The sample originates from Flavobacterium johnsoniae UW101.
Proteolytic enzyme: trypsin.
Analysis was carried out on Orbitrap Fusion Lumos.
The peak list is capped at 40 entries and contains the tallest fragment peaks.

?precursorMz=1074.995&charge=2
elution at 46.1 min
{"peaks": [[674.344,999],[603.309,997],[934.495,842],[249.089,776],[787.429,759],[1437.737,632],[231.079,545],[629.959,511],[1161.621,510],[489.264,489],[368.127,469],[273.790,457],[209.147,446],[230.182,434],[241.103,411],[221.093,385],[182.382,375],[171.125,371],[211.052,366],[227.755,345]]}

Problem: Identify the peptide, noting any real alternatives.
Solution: GYM[Oxidation]TENFENIFLANNVEK [high, 99%]

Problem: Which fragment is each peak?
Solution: 221.093: b2, 231.079: M[Oxidation]T-H2O internal, 249.089: M[Oxidation]T internal, 368.127: b3, 489.264: y4, 603.309: y5, 674.344: y6, 787.429: y7, 934.495: y8, 1161.621: y10, 1437.737: y12

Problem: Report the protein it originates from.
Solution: KAP P-loop domain protein (Fjoh_2126, A5FI21), residues 818 to 835.

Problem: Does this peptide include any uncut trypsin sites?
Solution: Missed sites: 0.